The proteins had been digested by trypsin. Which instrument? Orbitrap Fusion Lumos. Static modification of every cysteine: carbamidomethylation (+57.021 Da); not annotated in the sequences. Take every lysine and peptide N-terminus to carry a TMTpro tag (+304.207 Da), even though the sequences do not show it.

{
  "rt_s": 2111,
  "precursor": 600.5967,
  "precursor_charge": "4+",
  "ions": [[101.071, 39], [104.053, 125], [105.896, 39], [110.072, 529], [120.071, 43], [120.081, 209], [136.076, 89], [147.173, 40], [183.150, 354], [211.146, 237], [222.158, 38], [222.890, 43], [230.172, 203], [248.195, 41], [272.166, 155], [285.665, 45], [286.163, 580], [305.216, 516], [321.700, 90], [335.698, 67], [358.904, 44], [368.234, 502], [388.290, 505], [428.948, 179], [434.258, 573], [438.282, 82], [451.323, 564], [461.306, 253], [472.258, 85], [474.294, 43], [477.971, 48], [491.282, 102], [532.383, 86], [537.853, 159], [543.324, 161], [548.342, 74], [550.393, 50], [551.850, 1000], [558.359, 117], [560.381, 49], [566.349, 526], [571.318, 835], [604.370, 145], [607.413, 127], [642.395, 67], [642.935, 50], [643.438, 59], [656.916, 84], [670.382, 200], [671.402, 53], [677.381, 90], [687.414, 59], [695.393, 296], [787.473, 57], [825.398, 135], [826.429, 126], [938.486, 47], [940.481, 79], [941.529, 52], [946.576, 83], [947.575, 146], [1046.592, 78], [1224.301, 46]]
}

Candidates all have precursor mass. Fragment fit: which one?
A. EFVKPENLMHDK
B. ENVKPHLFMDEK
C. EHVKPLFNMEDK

C fits best. The number of matched b and y ions is 3 for A, 5 for B and 15 for C.

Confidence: confident, 99%
Fragment assignments: b4++ at 551.85, b2 at 571.32, b2++ at 286.16, b1 at 434.26, y1 at 451.32, imm(H) at 110.07, y2 at 566.35, tag ion at 305.22, b4+++ at 368.23, internal-PL-CO at 183.15, y3 at 695.39, internal-PL at 211.15, imm(F) at 120.08, b3 at 670.38, a2 at 543.32, y4 at 826.43, imm(M) at 104.05, y3-H2O at 677.38, internal-VK at 532.38, internal-PLFN at 472.26, b6++ at 656.92, b6+++ at 438.28, y5 at 940.48, y2-H2O at 548.34, b3++ at 335.70, a3 at 642.40, b8++ at 787.47